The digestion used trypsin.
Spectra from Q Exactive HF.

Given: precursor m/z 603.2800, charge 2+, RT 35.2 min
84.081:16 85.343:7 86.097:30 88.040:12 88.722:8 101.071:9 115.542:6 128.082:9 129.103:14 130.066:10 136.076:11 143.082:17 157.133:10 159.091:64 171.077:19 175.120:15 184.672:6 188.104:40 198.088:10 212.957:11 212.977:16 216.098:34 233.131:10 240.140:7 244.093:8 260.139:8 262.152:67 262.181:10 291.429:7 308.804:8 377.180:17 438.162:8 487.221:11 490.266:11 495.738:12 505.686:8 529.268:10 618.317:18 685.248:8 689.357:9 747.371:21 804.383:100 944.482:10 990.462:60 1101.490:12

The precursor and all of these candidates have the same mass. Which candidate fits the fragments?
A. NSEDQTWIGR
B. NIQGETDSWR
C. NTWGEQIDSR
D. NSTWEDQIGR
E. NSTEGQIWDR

C, which is NTWGEQIDSR.

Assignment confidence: 0.99
Peak labels: 804.383: y7; 262.152: y2; 159.091: imm. W; 990.462: y8; 188.104: a2; 216.098: b2; 86.097: imm. L/I; 747.371: y6; 618.317: y5; 377.180: y3; 175.120: y1; 88.040: imm. D; 495.738: y8 2+; 487.221: y8-NH3 2+; 490.266: y4; 198.088: b2-H2O; 101.071: imm. Q